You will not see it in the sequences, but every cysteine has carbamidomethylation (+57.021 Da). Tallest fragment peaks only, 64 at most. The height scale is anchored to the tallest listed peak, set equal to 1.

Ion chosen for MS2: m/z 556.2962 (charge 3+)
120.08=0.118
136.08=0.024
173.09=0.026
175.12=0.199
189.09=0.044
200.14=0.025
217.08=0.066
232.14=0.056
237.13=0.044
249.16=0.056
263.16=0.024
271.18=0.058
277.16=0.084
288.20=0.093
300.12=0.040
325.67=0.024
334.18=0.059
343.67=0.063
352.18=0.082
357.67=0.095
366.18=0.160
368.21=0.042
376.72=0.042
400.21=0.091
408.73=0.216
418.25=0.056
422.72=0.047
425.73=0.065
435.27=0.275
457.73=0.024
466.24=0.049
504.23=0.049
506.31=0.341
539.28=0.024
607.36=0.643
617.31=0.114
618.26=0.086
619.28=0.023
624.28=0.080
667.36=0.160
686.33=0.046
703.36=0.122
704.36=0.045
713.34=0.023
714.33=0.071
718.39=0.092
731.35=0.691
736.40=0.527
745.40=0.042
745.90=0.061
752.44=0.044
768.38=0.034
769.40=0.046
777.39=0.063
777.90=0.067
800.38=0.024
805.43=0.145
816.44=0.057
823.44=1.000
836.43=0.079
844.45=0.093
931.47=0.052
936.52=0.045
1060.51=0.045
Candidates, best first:
1) IAREM[Oxidation]NLSETAFIR: 0.99
Share of listed intensity explained: 78%; Protein: Phenazine biosynthesis-like domain-containing protein (PBLD, P30039); Protein's organism: Homo sapiens; Neutral mass: 1665.867 Da; Residues the ladder does not order: A2-M5
Marked peaks:
  175.12 y_1
  288.20 y_2
  435.27 y_3
  506.31 y_4
  607.36 y_5
  736.40 y_6
  823.44 y_7
  936.52 y_8
  777.39 y_13^2
  617.31 b_5
  731.35 b_6
  366.18 b_6^2
  844.45 b_7
  422.72 b_7^2
  931.47 b_8
  466.24 b_8^2
  1060.51 b_9
  271.18 y_2-NH3
  418.25 y_3-NH3
  718.39 y_6-H2O
  805.43 y_7-H2O
  745.40 y_13-CH4SO^2
  667.36 b_6-CH4SO
  713.34 b_6-H2O
  714.33 b_6-NH3
  357.67 b_6-NH3^2
  703.36 a_6
  816.44 a_7
  173.09 int TA
  189.09 int SE-CO
  217.08 int SE
  504.23 int AREM[Oxidation]
  120.08 imm(F)
  745.90 y_13-CH4SO^2 iso1
  777.90 y_13^2 iso1

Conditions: Source species: Homo sapiens. The peptides result from digestion with trypsin. The data were collected using HCD fragmentation.